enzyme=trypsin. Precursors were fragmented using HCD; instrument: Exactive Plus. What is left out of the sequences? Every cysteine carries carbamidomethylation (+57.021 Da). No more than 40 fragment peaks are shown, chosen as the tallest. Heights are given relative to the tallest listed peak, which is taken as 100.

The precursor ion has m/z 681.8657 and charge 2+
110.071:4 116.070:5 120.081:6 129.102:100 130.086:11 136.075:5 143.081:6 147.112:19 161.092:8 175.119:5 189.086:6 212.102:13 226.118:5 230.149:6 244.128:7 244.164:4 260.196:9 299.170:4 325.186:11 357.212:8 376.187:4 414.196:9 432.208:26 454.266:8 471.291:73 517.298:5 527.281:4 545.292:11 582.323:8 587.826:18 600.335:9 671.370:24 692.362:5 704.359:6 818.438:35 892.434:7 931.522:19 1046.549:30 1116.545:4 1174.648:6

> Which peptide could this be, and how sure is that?
1) STKDLFAEPNLK (very high)

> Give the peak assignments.
mz,ion
120.081,imm(F)
129.102,y(1)-18
130.086,y(1)-17
147.112,y(1)
161.092,a(2)
189.086,b(2)
212.102,internal PN
230.149,internal TK
244.128,internal KD
260.196,y(2)
299.170,b(3)-18
325.186,internal PNL
357.212,y(3)-17
376.187,internal DLF
414.196,b(4)-18
432.208,b(4)
454.266,y(4)-17
471.291,y(4)
517.298,a(5)
527.281,b(5)-18
545.292,b(5)
582.323,y(5)-18
587.826,y(10)^2
600.335,y(5)
671.370,y(6)
692.362,b(6)
818.438,y(7)
892.434,b(8)
931.522,y(8)
1046.549,y(9)
1174.648,y(10)

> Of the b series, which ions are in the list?
b2, b4, b5, b6 and b8.